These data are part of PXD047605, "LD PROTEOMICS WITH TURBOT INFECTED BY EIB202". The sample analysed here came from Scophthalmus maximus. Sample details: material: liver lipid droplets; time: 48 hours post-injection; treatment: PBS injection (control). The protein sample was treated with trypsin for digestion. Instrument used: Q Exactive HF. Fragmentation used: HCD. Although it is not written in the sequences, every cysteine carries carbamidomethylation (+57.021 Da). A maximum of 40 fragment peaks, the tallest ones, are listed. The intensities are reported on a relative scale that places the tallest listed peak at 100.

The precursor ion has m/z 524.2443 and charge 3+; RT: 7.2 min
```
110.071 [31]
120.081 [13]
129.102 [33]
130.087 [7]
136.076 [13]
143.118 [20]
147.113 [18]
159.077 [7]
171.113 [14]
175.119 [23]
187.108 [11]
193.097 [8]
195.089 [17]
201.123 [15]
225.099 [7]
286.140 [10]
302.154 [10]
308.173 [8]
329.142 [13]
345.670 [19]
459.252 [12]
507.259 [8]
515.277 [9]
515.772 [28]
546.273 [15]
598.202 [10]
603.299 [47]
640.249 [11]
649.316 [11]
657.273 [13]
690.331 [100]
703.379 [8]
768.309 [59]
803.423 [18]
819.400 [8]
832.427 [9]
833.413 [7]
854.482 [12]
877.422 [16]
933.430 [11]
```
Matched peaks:
y1+ +R 175.119
y4+ +SFH 546.273
y5+ +G 603.299
y5++ 302.154
y6+ +S 690.331
y6++ 345.670
y7+ +I 803.423
b2+ +AV 171.113
b3+ +H 308.173
b6+ +CN(deam)G 640.249
b7+ +Q 768.309
a2+ 143.118
IS internal 201.123
Imm-H 110.071
Imm-F 120.081
Proposed sequence: AVHCN(deam)GQISGSFHR - 95%
Molecular formula: C65H99N23O21S
Calculated monoisotopic mass: 1569.7107 Da
Measured neutral mass: 1569.711 Da